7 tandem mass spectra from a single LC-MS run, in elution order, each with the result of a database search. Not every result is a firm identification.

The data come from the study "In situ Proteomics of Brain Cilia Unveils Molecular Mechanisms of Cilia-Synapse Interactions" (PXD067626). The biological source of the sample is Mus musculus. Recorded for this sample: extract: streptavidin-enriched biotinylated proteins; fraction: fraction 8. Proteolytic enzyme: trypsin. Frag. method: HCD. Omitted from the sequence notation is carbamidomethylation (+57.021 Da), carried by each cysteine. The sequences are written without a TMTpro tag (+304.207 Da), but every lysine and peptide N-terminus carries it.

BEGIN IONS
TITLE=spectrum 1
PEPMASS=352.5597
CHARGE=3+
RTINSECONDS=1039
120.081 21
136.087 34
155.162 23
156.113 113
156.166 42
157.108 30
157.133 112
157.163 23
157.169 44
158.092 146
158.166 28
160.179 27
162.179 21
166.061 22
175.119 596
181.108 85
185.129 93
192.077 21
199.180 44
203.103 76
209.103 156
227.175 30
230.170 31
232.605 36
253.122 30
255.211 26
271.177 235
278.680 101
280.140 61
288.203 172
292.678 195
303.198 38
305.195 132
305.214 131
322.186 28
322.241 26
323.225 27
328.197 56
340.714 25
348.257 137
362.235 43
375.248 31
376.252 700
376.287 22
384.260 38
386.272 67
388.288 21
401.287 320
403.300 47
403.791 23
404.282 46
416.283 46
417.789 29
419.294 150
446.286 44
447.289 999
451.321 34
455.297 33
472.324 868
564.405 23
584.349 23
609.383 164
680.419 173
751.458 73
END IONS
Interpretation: AAHALLR, probability 65%; alternatively anything else, probability 35%
Measured neutral mass: 1054.657 Da
Explained peaks:
y1 175.119
y2 288.203
y3 401.287
y4 472.324
y5 609.383
y5^2+ 305.195
y6 680.419
y6^2+ 340.714
b1 376.252
b2 447.289
b3 584.349
b3^2+ 292.678
b4^2+ 328.197
y1-H2O 157.108
y1-NH3 158.092
y2-NH3 271.177
y3-NH3 384.260
y4-NH3 455.297
a1 348.257
a2 419.294
internal AL-CO 157.133
internal AH-CO 181.108
internal AL 185.129
internal LL-CO 199.180
internal AH 209.103
internal LL 227.175
internal AHA 280.140
internal HAL 322.186
intact tag 305.214

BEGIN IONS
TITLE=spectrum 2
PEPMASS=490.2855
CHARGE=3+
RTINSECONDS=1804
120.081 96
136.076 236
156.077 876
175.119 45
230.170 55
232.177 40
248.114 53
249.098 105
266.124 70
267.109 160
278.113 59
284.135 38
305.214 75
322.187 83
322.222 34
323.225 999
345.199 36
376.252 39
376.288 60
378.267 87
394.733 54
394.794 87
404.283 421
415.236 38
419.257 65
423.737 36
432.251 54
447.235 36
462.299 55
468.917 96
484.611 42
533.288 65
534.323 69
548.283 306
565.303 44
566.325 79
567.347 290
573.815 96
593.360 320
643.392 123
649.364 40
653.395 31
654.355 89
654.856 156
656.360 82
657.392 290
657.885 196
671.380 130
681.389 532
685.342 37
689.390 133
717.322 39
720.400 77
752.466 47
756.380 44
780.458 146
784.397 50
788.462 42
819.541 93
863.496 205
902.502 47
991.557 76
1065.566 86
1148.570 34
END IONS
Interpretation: unassigned
Measured neutral mass: 1467.835 Da

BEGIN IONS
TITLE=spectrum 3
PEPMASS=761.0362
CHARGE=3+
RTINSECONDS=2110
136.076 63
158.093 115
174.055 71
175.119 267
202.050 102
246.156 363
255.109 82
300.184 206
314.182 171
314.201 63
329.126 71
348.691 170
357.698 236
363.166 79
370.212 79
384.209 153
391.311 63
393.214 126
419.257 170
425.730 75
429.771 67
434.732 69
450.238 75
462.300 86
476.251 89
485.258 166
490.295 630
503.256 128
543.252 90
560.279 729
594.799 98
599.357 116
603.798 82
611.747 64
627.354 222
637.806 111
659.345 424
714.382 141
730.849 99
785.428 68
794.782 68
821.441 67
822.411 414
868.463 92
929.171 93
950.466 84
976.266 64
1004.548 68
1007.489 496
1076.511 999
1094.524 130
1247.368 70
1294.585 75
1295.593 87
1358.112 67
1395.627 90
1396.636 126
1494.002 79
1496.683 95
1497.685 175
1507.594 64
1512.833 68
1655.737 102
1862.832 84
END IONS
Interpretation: unknown
Measured neutral mass: 2280.087 Da

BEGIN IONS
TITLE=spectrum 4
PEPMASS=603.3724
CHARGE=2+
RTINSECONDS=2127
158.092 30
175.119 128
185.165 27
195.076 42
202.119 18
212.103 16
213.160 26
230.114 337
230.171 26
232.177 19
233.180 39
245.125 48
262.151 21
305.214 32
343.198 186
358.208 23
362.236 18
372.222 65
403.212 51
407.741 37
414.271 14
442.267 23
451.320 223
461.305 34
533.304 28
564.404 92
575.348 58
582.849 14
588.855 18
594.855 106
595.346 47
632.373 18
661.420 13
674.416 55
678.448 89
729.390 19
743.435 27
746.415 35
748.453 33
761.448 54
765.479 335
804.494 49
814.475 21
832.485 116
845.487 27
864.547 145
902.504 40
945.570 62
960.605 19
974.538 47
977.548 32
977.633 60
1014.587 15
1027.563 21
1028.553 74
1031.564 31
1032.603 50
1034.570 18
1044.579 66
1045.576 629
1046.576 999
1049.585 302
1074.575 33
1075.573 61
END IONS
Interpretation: no reliable match
Measured neutral mass: 1204.730 Da

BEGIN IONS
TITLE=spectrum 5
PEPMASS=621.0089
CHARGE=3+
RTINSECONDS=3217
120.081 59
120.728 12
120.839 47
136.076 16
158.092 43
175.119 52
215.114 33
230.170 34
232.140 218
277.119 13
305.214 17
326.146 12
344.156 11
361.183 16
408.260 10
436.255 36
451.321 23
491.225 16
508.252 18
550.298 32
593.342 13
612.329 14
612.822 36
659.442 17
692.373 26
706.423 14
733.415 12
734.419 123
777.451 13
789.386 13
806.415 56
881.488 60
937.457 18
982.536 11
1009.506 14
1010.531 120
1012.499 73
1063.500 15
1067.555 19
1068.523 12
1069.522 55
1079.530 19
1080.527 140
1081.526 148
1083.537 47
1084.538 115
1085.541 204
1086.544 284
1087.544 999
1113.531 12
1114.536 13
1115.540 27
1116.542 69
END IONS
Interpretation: unidentified
Measured neutral mass: 1860.005 Da

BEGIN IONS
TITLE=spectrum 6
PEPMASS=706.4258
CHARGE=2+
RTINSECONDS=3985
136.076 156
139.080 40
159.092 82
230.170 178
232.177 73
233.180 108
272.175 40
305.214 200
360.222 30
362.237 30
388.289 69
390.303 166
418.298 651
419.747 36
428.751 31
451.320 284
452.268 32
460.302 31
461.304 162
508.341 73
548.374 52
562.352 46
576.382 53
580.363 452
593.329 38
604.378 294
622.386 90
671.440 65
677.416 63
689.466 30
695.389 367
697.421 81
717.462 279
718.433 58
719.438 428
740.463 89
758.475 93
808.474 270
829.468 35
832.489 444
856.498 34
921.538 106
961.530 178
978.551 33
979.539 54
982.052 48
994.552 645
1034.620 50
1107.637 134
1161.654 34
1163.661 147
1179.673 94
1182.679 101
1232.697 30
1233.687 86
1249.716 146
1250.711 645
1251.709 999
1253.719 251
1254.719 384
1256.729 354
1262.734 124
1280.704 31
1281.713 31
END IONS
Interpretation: unknown
Measured neutral mass: 1410.837 Da

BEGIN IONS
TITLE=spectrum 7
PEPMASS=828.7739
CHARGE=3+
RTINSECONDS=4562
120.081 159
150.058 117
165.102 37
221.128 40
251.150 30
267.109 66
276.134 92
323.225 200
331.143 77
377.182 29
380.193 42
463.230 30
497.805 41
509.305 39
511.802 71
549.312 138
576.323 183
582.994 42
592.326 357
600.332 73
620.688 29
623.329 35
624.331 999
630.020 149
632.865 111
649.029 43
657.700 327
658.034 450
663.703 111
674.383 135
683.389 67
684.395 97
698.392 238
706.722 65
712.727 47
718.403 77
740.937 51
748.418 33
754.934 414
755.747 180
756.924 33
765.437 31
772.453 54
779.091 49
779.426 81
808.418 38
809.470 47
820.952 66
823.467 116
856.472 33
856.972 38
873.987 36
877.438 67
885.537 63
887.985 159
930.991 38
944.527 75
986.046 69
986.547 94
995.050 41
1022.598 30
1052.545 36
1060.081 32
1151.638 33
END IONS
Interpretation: no reliable match
Measured neutral mass: 2483.300 Da